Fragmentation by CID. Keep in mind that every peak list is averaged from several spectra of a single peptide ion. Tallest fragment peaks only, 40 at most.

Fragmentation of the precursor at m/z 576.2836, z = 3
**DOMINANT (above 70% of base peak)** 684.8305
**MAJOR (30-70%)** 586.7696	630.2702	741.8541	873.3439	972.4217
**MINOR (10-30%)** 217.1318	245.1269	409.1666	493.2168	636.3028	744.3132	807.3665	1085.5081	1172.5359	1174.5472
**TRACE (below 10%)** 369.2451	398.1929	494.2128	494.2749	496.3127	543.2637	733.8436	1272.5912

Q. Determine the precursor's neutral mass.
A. Neutral mass: 1725.829 Da; formula: (m/z − 1.00728) × 3.

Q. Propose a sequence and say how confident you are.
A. LMNPVSLVENHSAC(cam)R [confident, 99%]

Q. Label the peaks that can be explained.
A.
* 493.2168 = y4
* 630.2702 = y5 +H
* 744.3132 = y6 +N
* 873.3439 = y7 +E
* 972.4217 = y8 +V
* 1085.5081 = y9 +L
* 543.2637 = y9²⁺
* 1172.5359 = y10 +S
* 586.7696 = y10²⁺
* 636.3028 = y11²⁺ +V
* 684.8305 = y12²⁺ +P
* 741.8541 = y13²⁺ +N
* 807.3665 = y14²⁺ +M
* 245.1269 = b2 +LM
* 217.1318 = a2
* 398.1929 = internal-NPVS
* 496.3127 = internal-PVSLV
* 494.2128 = y4+i

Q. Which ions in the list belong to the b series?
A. b2.

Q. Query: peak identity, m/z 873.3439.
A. Ion y7 is the peak at m/z 873.3439: the last 7 residues (ENHSACR), charge 1+.